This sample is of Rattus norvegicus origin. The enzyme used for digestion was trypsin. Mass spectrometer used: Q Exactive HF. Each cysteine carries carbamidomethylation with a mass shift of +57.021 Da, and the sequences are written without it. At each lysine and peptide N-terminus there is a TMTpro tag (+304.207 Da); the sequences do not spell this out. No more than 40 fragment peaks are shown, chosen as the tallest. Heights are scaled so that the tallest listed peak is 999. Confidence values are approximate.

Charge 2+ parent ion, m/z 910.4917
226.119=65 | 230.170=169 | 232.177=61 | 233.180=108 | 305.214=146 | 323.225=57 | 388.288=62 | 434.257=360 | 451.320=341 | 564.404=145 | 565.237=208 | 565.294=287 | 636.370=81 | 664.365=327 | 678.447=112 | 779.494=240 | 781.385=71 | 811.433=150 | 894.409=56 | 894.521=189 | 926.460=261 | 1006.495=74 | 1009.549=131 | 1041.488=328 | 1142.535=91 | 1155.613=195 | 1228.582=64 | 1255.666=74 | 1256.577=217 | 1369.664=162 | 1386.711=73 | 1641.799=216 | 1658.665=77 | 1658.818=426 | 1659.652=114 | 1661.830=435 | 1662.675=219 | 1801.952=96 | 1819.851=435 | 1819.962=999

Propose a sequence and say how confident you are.
EMVFDDTNLK
Posterior probability: 99%

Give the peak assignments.
305.214: tag ion, 434.257: b1, 451.320: y1, 564.404: y2, 565.294: b2, 636.370: a3, 664.365: b3, 678.447: y3, 779.494: y4, 811.433: b4, 894.521: y5, 926.460: b5, 1009.549: y6, 1041.488: b6, 1142.535: b7, 1228.582: a8, 1256.577: b8, 1369.664: b9

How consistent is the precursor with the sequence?
m/z (calc) = 910.4914; error = +0.3 ppm.

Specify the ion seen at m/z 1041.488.
At m/z 1041.488: b6, corresponding to the first 6 residues (EMVFDD), charge 1+.

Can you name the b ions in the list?
b1, b2, b3, b4, b5, b6, b7, b8 and b9.